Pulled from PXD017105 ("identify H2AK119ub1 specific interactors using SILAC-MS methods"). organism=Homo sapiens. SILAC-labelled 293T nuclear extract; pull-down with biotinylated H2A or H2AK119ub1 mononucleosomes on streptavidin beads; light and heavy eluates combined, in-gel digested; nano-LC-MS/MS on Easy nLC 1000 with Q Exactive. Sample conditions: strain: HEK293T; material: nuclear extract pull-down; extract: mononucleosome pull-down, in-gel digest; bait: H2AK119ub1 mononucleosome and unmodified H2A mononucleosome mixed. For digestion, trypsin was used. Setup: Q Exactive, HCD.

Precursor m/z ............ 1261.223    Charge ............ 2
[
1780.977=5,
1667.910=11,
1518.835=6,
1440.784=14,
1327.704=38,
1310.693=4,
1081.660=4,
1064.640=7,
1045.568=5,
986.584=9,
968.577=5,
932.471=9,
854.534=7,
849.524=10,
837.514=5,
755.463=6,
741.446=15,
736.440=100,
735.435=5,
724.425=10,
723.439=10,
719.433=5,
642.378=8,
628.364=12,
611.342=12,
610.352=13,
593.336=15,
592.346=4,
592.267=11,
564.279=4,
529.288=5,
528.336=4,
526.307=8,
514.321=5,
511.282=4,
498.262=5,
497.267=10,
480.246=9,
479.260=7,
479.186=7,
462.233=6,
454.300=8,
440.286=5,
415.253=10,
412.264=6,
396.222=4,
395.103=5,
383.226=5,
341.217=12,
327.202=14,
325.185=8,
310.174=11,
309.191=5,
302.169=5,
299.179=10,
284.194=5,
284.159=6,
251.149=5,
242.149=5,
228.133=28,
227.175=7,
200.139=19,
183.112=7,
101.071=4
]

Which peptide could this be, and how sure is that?
QVVSTLLINIIPEDHIPLNLSGK[Label:13C(6)15N(2)]
Assignment confidence: firm

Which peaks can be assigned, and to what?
{"a1": 101.07, "a2": 200.14, "internal LL": 227.18, "b2": 228.13, "internal HI": 251.15, "internal STL-H2O": 284.16, "y3": 299.18, "internal STL": 302.17, "b3-H2O": 309.19, "b3-NH3": 310.17, "internal PLN": 325.19, "b3": 327.20, "internal LIN": 341.22, "b4-H2O": 396.22, "y4": 412.26, "internal STLL": 415.25, "internal LLIN": 454.30, "internal PEDH": 479.19, "b5-H2O": 497.27, "y5": 526.31, "internal PEDHI": 592.27, "b6-H2O": 610.35, "b6-NH3": 611.34, "b6": 628.36, "b7-H2O": 723.44, "b7-NH3": 724.43, "y7": 736.44, "b7": 741.45, "b8-NH3": 837.51, "y8": 849.52, "b8": 854.53, "b9": 968.58, "y9": 986.58, "b10-NH3": 1064.64, "b10": 1081.66, "y12": 1327.70, "y13": 1440.78, "b14-NH3": 1518.84, "y15": 1667.91}

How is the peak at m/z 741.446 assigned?
The ion observed at m/z 741.446 is b7. It represents the first 7 residues (QVVSTLL), charge 1+.